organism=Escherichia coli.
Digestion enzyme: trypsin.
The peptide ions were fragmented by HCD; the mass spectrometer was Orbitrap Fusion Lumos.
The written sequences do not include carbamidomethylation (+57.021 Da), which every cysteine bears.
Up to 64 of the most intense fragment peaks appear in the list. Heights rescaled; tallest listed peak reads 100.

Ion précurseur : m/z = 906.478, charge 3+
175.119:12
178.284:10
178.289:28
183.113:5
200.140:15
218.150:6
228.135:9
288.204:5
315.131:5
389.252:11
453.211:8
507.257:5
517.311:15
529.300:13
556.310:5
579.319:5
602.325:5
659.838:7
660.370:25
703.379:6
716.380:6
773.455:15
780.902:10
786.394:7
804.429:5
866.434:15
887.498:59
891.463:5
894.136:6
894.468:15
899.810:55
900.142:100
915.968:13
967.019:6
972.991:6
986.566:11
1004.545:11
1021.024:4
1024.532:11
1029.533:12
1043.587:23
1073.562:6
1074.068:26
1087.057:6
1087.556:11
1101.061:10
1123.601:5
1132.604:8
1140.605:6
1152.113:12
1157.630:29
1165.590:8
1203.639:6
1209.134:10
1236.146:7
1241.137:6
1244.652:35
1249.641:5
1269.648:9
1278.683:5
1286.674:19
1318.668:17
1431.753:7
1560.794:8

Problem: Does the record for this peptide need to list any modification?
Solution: Yes, the peptide bears methylation on E20.

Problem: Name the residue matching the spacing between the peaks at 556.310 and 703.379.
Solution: That is a gap of 147.069, so it matches phenylalanine (F) (residue mass 147.068).

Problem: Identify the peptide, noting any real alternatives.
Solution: DKLAQFTSLQADLENGVNLE[Methyl]QTIR
Match confidence: 0.90

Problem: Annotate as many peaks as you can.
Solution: 887.498 y7 | 1157.630 y10 | 660.370 y5 | 1043.587 y9 | 1286.674 y11 | 1318.668 b12 | 200.140 int. NL-CO | 866.434 b16²⁺ | 517.311 y4 | 773.455 y6 | 915.968 b17²⁺ | 1029.533 b19²⁺ | 175.119 y1 | 1004.545 b9 | 986.566 y8 | 389.252 y3 | 780.902 b14²⁺ | 1101.061 b20²⁺ | 1269.648 y11-NH3 | 228.135 int. NL | 1132.604 b10 | 1560.794 b14 | 1431.753 b13 | 659.838 b12²⁺ | 716.380 b13²⁺ | 1203.639 b11 | 1140.605 y10-NH3 | 972.991 b18²⁺ | 703.379 b6 | 579.319 y10²⁺ | 891.463 b8 | 556.310 b5 | 288.204 y2 | 315.131 int. QAD | 804.429 b7 | 602.325 b11²⁺ | 1021.024 b19-NH3²⁺

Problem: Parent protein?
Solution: Formate acetyltransferase 1 (pflB, P09373), residues 196 to 219.

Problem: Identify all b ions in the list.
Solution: b5, b6, b7, b8, b9, b10, b11, b12, b13, b14, b16, b17, b18, b19 and b20.

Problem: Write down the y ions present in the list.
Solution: y1, y2, y3, y4, y5, y6, y7, y8, y9, y10 and y11.

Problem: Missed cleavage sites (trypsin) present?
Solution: 1: after K2.